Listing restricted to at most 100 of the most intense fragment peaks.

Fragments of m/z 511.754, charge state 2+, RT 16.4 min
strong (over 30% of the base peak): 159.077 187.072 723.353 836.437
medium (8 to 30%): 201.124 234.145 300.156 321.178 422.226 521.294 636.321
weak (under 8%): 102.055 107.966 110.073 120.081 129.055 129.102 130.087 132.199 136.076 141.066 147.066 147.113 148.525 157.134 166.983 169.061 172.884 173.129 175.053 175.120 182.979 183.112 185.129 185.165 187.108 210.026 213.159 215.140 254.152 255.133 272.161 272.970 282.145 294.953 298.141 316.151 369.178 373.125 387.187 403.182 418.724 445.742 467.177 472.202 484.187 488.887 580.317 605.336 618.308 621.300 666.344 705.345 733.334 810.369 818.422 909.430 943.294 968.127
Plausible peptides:
1) DALSDVTSSK - 99%
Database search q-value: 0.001 | Neutral mass: 1021.493 Da | Residues the ladder does not order: D1-A2
Annotated peaks: {"y1-H2O": 129.102, "y1-NH3": 130.087, "y1": 147.113, "int. AL-CO": 157.134, "a2": 159.077, "b2-H2O": 169.061, "int. LS-CO": 173.129, "int. LS-H2O": 183.112, "int. AL": 185.129, "b2": 187.072, "int. LS": 201.124, "y2": 234.145, "a3": 272.161, "b3-H2O": 282.145, "int. LSD-H2O": 298.141, "b3": 300.156, "int. LSD": 316.151, "y3": 321.178, "b4-H2O": 369.178, "b4": 387.187, "int. SDVT": 403.182, "y8²⁺": 418.724, "y4": 422.226, "y5": 521.294, "y6-H2O": 618.308, "y6": 636.321, "y7-H2O": 705.345, "y7": 723.353, "y8-H2O": 818.422, "y8": 836.437}

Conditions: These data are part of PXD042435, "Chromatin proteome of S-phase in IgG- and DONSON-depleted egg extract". Taxon: Xenopus laevis. Sample details: material: egg extract replicating chromatin; fraction: band 03. The sample was digested using trypsin. Spectra from Orbitrap Fusion Lumos.